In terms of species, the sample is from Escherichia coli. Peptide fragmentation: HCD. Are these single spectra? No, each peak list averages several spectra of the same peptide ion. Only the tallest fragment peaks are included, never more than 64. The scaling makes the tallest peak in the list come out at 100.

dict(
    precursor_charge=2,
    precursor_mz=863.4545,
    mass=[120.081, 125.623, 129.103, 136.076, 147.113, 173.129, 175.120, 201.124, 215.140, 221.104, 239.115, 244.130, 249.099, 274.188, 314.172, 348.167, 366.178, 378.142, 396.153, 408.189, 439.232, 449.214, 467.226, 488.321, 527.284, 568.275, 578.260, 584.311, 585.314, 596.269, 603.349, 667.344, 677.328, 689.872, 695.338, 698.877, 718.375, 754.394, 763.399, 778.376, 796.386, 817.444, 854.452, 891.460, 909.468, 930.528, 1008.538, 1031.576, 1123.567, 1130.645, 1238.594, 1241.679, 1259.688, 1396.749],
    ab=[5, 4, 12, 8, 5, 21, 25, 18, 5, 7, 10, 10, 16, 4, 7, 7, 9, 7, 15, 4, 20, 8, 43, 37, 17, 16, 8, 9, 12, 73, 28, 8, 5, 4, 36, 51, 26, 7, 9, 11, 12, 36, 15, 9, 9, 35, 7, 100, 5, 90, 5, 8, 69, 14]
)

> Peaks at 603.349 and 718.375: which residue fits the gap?
It works out to 115.026, which fits aspartate (D) (residue mass 115.027).

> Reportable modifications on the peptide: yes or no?
Nope.

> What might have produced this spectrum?
SLEHEVTLVDDTLVR (99%)

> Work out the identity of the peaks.
y1 = 175.120 | y2 = 274.188 | y4 = 488.321 | y5 = 603.349 | y6 = 718.375 | y7 = 817.444 | y8 = 930.528 | y9 = 1031.576 | y10 = 1130.645 | y11 = 1259.688 | y12 = 1396.749 | y12(2+) = 698.877 | y13(2+) = 763.399 | b2 = 201.124 | b4 = 467.226 | b5 = 596.269 | b6 = 695.338 | b7 = 796.386 | b8 = 909.468 | b9 = 1008.538 | b10 = 1123.567 | b11 = 1238.594 | y11-H2O = 1241.679 | y12-H2O(2+) = 689.872 | y13-H2O(2+) = 754.394 | b4-H2O = 449.214 | b5-H2O = 578.260 | b6-H2O = 677.328 | b7-H2O = 778.376 | b8-H2O = 891.460 | a2 = 173.129 | a4 = 439.232 | a5 = 568.275 | a6 = 667.344 | prec-H2O(2+) = 854.452 | int. TL = 215.140 | int. HEV-H2O = 348.167 | int. HEV = 366.178 | int. EHE-H2O = 378.142 | int. EHE = 396.153

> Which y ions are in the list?
y1, y2, y4, y5, y6, y7, y8, y9, y10, y11, y12 and y13.

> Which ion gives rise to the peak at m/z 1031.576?
The peak at m/z 1031.576 is y9: the last 9 residues (TLVDDTLVR), charge 1+.

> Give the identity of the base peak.
Peak m/z 1031.576 -> y9: the last 9 residues (TLVDDTLVR), charge 1+.

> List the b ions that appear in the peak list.
b2, b4, b5, b6, b7, b8, b9, b10 and b11.